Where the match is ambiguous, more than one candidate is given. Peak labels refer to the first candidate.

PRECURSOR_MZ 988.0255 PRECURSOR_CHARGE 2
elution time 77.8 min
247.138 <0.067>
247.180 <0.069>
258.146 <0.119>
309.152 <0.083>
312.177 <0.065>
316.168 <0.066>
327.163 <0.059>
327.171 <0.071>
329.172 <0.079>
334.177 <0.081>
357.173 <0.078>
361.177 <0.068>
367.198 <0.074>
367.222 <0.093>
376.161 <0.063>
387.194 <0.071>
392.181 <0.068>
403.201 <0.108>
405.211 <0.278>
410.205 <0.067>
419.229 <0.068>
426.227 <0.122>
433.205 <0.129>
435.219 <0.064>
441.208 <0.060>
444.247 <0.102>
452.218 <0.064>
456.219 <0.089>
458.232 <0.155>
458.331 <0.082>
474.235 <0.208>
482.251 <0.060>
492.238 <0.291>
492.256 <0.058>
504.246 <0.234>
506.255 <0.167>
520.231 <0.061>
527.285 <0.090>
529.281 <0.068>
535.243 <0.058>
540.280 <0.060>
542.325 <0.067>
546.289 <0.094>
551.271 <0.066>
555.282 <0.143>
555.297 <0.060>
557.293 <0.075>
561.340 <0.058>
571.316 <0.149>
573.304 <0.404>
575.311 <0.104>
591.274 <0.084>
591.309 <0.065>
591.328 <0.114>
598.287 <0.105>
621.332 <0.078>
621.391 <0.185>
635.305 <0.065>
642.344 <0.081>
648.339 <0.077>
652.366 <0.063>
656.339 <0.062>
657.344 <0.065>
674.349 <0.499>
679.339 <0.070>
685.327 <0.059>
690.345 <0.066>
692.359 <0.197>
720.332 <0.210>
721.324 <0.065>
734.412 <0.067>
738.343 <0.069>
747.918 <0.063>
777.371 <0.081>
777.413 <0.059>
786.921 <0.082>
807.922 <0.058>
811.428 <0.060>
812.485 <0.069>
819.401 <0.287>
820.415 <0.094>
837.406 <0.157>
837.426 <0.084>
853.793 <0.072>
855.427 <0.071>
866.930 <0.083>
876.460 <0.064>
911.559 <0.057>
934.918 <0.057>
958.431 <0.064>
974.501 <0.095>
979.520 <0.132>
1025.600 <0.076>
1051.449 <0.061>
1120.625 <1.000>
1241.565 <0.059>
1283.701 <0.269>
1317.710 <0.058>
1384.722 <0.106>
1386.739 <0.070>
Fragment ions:
| m/z | ion |
|---|---|
| 458.331 | y4 |
| 621.391 | y5 +Y |
| 1120.625 | y10 |
| 1283.701 | y11 +Y |
| 642.344 | y11^2+ |
| 1384.722 | y12 +T |
| 258.146 | b3 +SAV |
| 405.211 | b4 +F |
| 492.238 | b5 +S |
| 591.309 | b6 +V |
| 692.359 | b7 +T |
| 855.427 | b8 +Y |
| 1241.565 | b12 |
| 777.413 | y14-17^2+ |
| 474.235 | b5-18 |
| 573.304 | b6-18 |
| 674.349 | b7-18 |
| 837.406 | b8-18 |
| 979.520 | precursor-17^2+ |
| 334.177 | internal VFS |
| 392.181 | internal DIY |
| 435.219 | internal FSVT |
Candidate: SAVFSVTYPSSDIYLVVK, probability 99%
Modified residues: none | Formula: C93H143N19O28 | Calculated mass: 1974.0350 Da | Explained intensity: 40% | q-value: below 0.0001 | Measured neutral mass: 1974.036 Da

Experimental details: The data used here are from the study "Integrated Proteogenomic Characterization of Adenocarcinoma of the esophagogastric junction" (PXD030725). Species of origin: Homo sapiens. The sample: material: esophagogastric junction tissue. Digestion protease: trypsin. The spectra were recorded on autoflex.